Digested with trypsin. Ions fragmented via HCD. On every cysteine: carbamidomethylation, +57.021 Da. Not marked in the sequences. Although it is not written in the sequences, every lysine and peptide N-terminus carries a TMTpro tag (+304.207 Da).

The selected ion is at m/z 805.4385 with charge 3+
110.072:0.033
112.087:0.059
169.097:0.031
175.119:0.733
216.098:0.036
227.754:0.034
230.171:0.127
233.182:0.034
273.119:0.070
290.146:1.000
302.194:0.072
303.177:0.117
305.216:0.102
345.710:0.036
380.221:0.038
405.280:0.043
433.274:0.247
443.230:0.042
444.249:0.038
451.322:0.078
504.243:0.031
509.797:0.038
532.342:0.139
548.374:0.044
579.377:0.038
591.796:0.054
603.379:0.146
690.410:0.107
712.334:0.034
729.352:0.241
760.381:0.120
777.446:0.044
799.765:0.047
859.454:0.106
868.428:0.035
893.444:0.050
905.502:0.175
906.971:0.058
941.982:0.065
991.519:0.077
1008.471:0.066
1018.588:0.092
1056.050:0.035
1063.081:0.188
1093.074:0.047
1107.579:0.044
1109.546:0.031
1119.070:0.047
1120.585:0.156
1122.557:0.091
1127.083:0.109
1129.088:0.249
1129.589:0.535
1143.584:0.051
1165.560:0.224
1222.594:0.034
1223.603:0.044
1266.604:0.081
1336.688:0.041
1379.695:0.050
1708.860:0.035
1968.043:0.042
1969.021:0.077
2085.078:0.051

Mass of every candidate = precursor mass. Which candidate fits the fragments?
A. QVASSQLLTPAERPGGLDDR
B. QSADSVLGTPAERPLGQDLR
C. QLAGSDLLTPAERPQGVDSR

QVASSQLLTPAERPGGLDDR, choice A. The b and y ions that match come to 15 for A, 4 for B and 4 for C.

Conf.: confident, 99%
Matched peaks: Imm-R-NH3 (112.087), int PA (169.097), y1 (175.119), int SQ (216.098), y2-NH3 (273.119), y2 (290.146), whole tag (305.216), a1 (405.280), b1 (433.274), y8^2 (443.230), b2 (532.342), y11^2 (591.796), b3 (603.379), b4 (690.410), y7 (729.352), b5 (777.446), precursor-NH3^3 (799.765), y8-NH3 (868.428), b6 (905.502), y18^2 (941.982), y19^2 (991.519), b7 (1018.588), b18^2 (1063.081), y11-NH3 (1165.560), y12-NH3 (1266.604), y13-NH3 (1379.695)